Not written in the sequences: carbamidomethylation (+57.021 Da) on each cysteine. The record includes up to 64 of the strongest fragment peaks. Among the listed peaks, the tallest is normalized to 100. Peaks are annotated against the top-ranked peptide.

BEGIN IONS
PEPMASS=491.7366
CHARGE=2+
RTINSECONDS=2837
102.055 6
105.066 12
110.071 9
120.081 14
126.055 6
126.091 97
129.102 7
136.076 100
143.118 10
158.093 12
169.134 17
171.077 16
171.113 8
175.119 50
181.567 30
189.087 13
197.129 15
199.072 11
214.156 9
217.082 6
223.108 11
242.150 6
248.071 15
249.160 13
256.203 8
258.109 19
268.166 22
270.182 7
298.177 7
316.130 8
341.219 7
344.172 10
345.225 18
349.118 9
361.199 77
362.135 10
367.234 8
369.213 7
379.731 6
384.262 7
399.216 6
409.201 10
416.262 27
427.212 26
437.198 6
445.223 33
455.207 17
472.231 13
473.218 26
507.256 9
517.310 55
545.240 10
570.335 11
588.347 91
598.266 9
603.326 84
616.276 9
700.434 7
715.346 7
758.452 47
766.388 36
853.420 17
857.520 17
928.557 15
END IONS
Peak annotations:
* 175.119 = y1
* 361.199 = y2
* 603.326 = y4
* 766.388 = y5
* 853.420 = y6
* 427.212 = y6^2
* 217.082 = b2
* 158.093 = y1-NH3
* 344.172 = y2-NH3
* 472.231 = y3-H2O
* 473.218 = y3-NH3
* 199.072 = b2-H2O
* 362.135 = b3-H2O
* 102.055 = a1
* 189.087 = a2
* 136.076 = imm Y
Assignment: ESYLEWR
Assignment confidence: almost certain
Mods: none; Monoisotopic mass: 981.4556 Da; Explained intensity: 38%; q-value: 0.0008; Protein match: Protein GIR2 (GIR2, Q03768); Protein's organism: Saccharomyces cerevisiae; Order taken from the database: L4-E5

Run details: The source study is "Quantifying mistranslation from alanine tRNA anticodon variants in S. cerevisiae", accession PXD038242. The sample comes from Saccharomyces cerevisiae. Sample details: material: cells; medium: medium lacking leucine and uracil. The enzyme used for digestion was trypsin. Spectra were acquired by HCD fragmentation; the instrument was Orbitrap Eclipse.